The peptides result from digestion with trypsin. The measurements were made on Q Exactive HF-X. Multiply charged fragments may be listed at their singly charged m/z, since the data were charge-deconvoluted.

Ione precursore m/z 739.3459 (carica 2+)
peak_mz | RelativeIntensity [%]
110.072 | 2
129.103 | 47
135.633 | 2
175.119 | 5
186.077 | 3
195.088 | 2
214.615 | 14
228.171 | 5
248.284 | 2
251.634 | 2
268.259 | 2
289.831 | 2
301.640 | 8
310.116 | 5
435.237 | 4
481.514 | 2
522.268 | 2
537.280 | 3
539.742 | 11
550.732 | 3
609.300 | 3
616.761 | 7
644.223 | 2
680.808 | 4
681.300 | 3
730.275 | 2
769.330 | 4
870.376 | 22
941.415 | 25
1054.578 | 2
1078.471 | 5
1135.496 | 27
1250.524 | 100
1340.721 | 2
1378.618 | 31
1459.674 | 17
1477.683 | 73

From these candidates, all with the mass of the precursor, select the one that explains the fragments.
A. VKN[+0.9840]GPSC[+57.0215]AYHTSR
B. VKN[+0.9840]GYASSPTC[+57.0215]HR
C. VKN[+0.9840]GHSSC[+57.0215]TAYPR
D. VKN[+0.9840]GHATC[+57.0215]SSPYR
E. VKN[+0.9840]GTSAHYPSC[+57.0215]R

Select D (VKN[+0.9840]GHATC[+57.0215]SSPYR).

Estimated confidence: almost certain
Fragment ions:
- 1250.524: y11
- 1477.683: precursor
- 1378.618: y12
- 1135.496: y10
- 941.415: y8
- 870.376: y7
- 539.742: y9²⁺
- 616.761: y11-H2O²⁺
- 175.119: y1
- 228.171: b2
- 310.116: int N[+0.9840]GH
- 1078.471: y9
- 435.237: y3
- 769.330: y6
- 680.808: y12-H2O²⁺
- 609.300: y5
- 537.280: b5
- 681.300: y12-NH3²⁺
- 522.268: y4
- 110.072: Imm-H
- 195.088: int GH